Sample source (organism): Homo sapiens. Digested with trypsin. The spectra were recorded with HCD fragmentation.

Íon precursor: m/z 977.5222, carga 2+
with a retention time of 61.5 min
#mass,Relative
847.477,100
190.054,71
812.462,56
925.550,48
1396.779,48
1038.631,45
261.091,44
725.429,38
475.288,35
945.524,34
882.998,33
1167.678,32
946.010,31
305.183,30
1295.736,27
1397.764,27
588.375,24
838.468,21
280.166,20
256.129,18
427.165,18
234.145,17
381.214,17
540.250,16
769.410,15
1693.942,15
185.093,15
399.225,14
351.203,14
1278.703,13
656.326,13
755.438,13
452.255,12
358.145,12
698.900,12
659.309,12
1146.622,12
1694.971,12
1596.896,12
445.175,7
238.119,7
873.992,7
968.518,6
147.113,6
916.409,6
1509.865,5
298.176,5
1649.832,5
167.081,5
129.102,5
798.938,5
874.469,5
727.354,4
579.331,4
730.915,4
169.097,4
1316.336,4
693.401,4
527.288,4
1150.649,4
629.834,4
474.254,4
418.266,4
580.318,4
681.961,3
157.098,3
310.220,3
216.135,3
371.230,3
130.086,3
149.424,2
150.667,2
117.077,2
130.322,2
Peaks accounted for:
- y1 +K, 147.11
- y2 +S, 234.15
- y3 +A, 305.18
- y4 +L, 418.27
- y5 +G, 475.29
- y6 +L, 588.38
- y7 +H, 725.43
- y8 +S, 812.46
- y9 +L, 925.55
- y10 +I, 1038.63
- y11 +E, 1167.68
- y12 +Q, 1295.74
- y13 +T, 1396.78
- y13^2, 698.90
- y14 +L, 1509.87
- y14^2, 755.44
- y15 +S, 1596.90
- y16 +P, 1693.94
- y16^2, 847.48
- y17^2 +A, 883.00
- b1 +(ac)-M(ox), 190.05
- b2 +A, 261.09
- b3 +P, 358.15
- b4 +S, 445.18
- b6 +LT, 659.31
- b8 +QE, 916.41
- y1-H2O, 129.10
- y1-NH3, 130.09
- y2-H2O, 216.14
- y11-NH3, 1150.65
- y12-NH3, 1278.70
- y16-H2O^2, 838.47
- y17-H2O^2, 873.99
- b4-H2O, 427.17
- b5-H2O, 540.25
- p-CH4SO^2, 945.52
- p-H2O^2, 968.52
- internal PS-CO, 157.10
- internal PS-H2O, 167.08
- internal AP, 169.10
- internal PS, 185.09
- internal APS-H2O, 238.12
- internal APS, 256.13
- internal PSL-H2O, 280.17
- internal PSL, 298.18
- internal PSLT, 399.23
- internal PSLTQE, 656.33
Call: (ac)-M(ox)APSLTQEILSHLGLASK
Confidence: 0.99
PTMs: acetylation on the N-terminus and oxidation on M1; Elemental formula: C85H144N22O28S; Monoisotopic mass: 1953.0241 Da; Share of listed intensity explained: 83%; Cleavages seen: 17 of 17; Source protein: Annexin A9 (ANXA9, O76027); Species: Homo sapiens; Observed mass: 1953.030 Da; Residues the ladder does not order: none